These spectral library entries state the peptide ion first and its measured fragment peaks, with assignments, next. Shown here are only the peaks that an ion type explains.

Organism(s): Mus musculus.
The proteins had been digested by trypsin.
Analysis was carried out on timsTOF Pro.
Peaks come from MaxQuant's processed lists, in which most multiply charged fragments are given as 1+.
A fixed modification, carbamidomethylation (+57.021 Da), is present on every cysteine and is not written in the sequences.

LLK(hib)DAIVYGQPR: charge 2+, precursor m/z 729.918
401.200 | 91 int(K(hib)DA),
441.307 | 264 b3,
443.253 | 92 int(LK(hib)D),
457.251 | 129 y4,
514.288 | 81 int(LK(hib)DA),
620.316 | 511 y5,
627.369 | 599 b5,
719.384 | 999 y6,
740.457 | 496 b6,
832.472 | 126 y7,
839.529 | 126 b7,
1018.534 | 899 y9,
1059.598 | 163 b9,
1232.669 | 427 y10,
1345.740 | 354 y11
Match probability: 90%

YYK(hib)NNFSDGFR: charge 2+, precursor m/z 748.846
299.139 | 53 a2,
379.209 | 29 y3,
492.247 | 13 int(YK(hib)N),
494.233 | 15 y4,
541.264 | 114 b3,
581.267 | 72 y5,
728.337 | 71 y6,
769.353 | 31 b5,
842.383 | 61 y7,
939.392 | 17 y8-17,
956.423 | 272 y8,
1118.490 | 14 b8,
1152.536 | 13 y9-18,
1170.555 | 229 y9,
1333.615 | 100 y10,
1496.681 | 999 precursor
Match probability: 90%

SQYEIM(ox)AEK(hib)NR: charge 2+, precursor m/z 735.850
379.159 | 14 b3,
490.197 | 12 b4-18,
503.291 | 39 y3,
508.203 | 68 b4,
632.333 | 80 y4,
703.372 | 128 y5,
703.847 | 17 precursor-64(2+),
768.325 | 42 b6,
850.409 | 179 y6,
963.494 | 152 y7,
1092.526 | 48 y8,
1182.537 | 25 b9,
1191.593 | 13 y9-64,
1255.600 | 222 y9,
1470.692 | 999 precursor
Match probability: 90%

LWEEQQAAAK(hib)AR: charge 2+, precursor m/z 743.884
272.176 | 41 a2,
429.210 | 21 b3,
460.286 | 31 y3,
531.323 | 74 y4,
558.257 | 14 b4,
602.360 | 167 y5,
673.398 | 62 y6,
797.335 | 13 b6-17,
801.458 | 125 y7,
814.374 | 58 b6,
885.406 | 43 b7,
929.505 | 39 y8,
1041.526 | 12 y9-17,
1058.546 | 43 y9,
1187.602 | 151 y10,
1241.613 | 16 b10,
1312.654 | 23 b11,
1486.762 | 999 precursor
Match probability: 90%